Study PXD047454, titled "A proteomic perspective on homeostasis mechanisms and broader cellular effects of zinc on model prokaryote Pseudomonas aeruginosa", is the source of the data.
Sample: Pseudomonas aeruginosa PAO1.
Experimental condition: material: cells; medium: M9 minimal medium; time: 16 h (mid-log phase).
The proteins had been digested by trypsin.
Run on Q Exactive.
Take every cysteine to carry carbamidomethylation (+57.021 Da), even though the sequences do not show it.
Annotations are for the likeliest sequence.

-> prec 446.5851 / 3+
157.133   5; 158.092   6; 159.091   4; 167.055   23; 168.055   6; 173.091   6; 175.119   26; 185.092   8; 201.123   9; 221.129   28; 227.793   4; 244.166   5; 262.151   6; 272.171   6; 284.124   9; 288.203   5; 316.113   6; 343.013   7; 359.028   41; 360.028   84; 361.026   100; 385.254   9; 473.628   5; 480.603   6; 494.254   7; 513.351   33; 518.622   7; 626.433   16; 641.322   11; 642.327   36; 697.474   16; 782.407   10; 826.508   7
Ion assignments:
244.166,y_2 +PK
513.351,y_4 +IR
626.433,y_5 +I
697.474,y_6 +A
826.508,y_7 +E
284.124,b_3 +DPA
185.092,a_2
Sequences that fit: {"DPADIEAIIRPK": "firm, 99%"}
Mods: none; Molecular formula: C59H100N16O19; Calculated mass: 1336.7351 Da; Precursor mass error: -1.2 ppm; Observed mass: 1336.733 Da